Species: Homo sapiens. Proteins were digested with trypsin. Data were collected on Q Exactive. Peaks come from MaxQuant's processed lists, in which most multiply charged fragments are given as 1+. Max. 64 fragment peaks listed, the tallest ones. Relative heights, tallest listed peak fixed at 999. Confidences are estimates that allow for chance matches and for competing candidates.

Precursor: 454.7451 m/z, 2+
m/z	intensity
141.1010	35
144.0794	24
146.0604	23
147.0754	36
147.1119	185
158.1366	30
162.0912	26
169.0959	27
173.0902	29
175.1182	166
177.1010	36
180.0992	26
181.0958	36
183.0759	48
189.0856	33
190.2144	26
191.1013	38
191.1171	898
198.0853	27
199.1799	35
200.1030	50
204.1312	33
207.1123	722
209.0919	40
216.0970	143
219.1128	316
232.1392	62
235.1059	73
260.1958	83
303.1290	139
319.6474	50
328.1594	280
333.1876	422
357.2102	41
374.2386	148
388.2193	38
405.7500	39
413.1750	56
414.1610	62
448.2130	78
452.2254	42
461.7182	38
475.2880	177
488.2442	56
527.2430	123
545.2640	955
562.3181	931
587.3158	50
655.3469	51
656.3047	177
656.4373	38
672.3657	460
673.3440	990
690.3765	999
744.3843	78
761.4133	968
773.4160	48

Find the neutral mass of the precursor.
Multiplying (m/z − 1.00728) by 2 gives a neutral mass of 907.476 Da.

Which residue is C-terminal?
K, that is, lysine.

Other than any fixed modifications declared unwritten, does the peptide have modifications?
Nope.

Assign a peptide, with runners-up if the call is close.
FAQSTNLK
Confidence in the match: very strong, 99%

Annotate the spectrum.
690.3765 y6; 673.3440 y6-NH3; 761.4133 y7; 562.3181 y5; 191.1171 a2; 672.3657 y6-H2O; 219.1128 b2; 147.1119 y1; 475.2880 y4; 374.2386 y3; 216.0970 internal QS; 303.1290 internal STN; 260.1958 y2; 744.3843 y7-NH3; 200.1030 internal AQ; 357.2102 y3-NH3; 189.0856 internal ST; 198.0853 internal QS-H2O

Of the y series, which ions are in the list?
y1, y2, y3, y4, y5, y6 and y7.